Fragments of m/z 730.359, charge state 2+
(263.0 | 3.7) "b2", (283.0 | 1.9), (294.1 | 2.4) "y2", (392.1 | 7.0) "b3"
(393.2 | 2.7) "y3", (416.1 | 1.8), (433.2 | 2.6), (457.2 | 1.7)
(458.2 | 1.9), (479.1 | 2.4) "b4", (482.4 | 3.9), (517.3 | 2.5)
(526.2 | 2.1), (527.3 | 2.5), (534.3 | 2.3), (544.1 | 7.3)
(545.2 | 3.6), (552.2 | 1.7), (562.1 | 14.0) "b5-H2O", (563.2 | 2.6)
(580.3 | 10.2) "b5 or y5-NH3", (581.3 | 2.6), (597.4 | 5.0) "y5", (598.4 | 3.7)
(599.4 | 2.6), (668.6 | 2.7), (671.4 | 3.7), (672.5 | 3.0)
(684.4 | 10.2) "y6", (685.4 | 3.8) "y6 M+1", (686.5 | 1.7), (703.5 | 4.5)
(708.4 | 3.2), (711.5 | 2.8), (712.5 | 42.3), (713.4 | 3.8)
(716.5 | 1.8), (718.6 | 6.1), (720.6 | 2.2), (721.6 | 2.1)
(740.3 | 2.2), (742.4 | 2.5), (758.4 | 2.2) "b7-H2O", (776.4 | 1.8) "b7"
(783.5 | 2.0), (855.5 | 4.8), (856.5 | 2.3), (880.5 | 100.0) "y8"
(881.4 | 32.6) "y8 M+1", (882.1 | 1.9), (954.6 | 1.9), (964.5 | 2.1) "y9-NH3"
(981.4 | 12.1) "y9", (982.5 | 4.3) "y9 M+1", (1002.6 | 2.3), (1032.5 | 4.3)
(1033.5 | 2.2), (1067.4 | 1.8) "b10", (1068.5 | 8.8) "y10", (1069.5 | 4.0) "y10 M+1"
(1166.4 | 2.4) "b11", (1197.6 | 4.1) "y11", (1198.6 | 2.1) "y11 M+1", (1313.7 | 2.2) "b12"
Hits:
  FDESTPVSGFVFK (confidence 0.99)
Theoretical neutral mass: 1458.7031 Da
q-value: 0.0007
Neutral mass: 1458.703 Da

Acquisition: The protease used was trypsin. The instrument was LTQ Orbitrap Velos, and the fragmentation method was CID. Low-resolution MS/MS; allow 0.5 m/z on fragment masses.